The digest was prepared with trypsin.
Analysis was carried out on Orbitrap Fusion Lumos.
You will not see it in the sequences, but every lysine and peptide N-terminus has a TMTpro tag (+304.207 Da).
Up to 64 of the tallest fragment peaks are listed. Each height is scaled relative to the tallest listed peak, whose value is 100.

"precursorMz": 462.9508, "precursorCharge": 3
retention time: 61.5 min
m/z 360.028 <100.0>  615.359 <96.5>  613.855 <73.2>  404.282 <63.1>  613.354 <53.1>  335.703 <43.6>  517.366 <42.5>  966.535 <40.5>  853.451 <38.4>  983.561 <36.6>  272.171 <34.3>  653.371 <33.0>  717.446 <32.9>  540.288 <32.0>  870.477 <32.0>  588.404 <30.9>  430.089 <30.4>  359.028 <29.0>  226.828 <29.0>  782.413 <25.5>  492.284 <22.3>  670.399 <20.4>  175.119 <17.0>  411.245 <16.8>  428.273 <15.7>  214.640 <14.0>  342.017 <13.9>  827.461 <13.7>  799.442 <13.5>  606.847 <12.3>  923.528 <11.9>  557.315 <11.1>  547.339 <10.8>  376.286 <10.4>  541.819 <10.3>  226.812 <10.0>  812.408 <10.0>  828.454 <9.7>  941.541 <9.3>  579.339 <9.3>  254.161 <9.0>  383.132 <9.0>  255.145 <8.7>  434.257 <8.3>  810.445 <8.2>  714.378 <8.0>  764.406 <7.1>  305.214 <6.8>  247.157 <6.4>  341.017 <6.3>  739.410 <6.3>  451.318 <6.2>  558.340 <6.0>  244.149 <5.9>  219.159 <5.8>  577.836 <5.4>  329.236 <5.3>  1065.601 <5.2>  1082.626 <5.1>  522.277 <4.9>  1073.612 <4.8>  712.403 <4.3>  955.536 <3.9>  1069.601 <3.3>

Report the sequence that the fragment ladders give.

Given a precursor m/z of 462.9508 and a charge of 3+, the neutral mass equals 1385.831 Da.

The y series goes from the C-terminus, and its starting value is water plus a proton (19.018):
y1 175.119: +156.101 = R
y2 272.171: +97.052 = P
y3 428.273: +156.102 = R
y4 557.315: +129.042 = E
y5 670.399: +113.084 = L/I
y6 799.442: +129.043 = E
y7 870.477: +71.035 = A
y8 983.561: +113.084 = L/I
End of the y ladder to MH+: 403.28 = V with the terminal +304.21

b ladder as read from the N-terminus, with a proton (1.007) as the base:
b1 404.282: +403.275 = V with the terminal +304.21
b2 517.366: +113.084 = L/I
b3 588.404: +71.038 = A
b4 717.446: +129.042 = E

Answer: the peptide is VLAELERPR, with calculated mass 1385.832 Da. The steps do not tell L from I, so the letters chosen there are not shown by the ladders.

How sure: 0.99
Fragment annotation: {"175.119": "y1", "214.640": "y3 2+", "254.161": "y2-H2O", "255.145": "y2-NH3", "272.171": "y2", "305.214": "cleaved tag", "335.703": "y5 2+", "376.286": "a1", "404.282": "b1", "411.245": "y3-NH3", "428.273": "y3", "492.284": "y8 2+", "517.366": "b2", "540.288": "y4-NH3", "557.315": "y4", "558.340": "b7 2+", "588.404": "b3", "653.371": "y5-NH3", "670.399": "y5", "717.446": "b4", "782.413": "y6-NH3", "799.442": "y6", "853.451": "y7-NH3", "870.477": "y7", "966.535": "y8-NH3", "983.561": "y8"}